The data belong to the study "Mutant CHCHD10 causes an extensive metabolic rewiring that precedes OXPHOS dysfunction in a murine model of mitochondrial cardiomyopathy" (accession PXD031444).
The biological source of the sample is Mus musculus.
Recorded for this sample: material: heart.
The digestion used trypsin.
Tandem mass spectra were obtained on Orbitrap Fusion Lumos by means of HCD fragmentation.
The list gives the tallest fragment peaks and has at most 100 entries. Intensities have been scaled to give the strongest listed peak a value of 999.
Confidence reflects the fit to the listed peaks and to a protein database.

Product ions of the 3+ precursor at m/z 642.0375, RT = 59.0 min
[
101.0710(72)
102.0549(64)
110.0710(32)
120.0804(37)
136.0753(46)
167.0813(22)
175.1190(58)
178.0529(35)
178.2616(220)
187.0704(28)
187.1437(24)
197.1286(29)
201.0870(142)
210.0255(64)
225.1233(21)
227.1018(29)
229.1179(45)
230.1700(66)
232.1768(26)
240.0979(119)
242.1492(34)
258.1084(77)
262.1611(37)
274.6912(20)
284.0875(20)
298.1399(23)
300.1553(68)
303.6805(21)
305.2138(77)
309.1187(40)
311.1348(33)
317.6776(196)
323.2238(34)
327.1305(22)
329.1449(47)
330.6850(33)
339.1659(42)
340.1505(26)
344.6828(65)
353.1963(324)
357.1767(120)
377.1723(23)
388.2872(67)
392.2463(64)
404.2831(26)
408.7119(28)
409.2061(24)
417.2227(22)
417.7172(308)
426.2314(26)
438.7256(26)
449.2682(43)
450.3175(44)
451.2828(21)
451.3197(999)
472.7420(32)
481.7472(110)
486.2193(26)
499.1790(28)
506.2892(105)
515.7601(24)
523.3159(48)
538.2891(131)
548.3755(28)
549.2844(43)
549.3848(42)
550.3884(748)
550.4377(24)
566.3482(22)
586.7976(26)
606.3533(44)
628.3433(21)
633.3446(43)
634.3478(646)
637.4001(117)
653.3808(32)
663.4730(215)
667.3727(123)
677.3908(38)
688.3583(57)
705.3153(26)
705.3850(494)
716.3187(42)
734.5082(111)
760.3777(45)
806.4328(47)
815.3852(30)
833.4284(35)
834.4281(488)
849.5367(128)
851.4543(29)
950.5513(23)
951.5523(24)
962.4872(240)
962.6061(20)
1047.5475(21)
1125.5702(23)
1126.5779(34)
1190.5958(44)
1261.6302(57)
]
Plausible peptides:
- (+304.21)-SGGQAEQLDALVK(+304.21) 0.99
Calculated mass: 1923.0922 Da
Mass error: -0.8 ppm
Share of listed intensity explained: 61%
Bonds covered: 12 of 12
Protein: Glutaredoxin-related protein 5, mitochondrial (Glrx5, Q80Y14)
Residues: 34-46
Observed mass: 1923.091 Da
Peptide ends: one end was not made by the enzyme
Stretches of unproven order: none
Peak labels: y(1) (451.3197); y(2) (550.3884); b(4) (634.3478); b(5) (705.3850); b(6) (834.4281); b(7) (962.4872); y(3) (663.4730); AE internal (201.0870); y(5) (849.5367); QLD internal (357.1767); EQ-H2O internal (240.0979); y(4) (734.5082); b(3) (506.2892); cleaved tag (305.2138); EQ internal (258.1084); imm Q (101.0710); LDA internal (300.1553); imm E (102.0549); b(1) (392.2463); b(10) (1261.6302); b(5)-NH3 (688.3583); a(6) (806.4328); QAE internal (329.1449); LD internal (229.1179); a(4) (606.3533); b(9) (1190.5958); b(2) (449.2682); a(5) (677.3908); QL internal (242.1492); QAE-H2O internal (311.1348); DA internal (187.0704); EQLD internal (486.2193)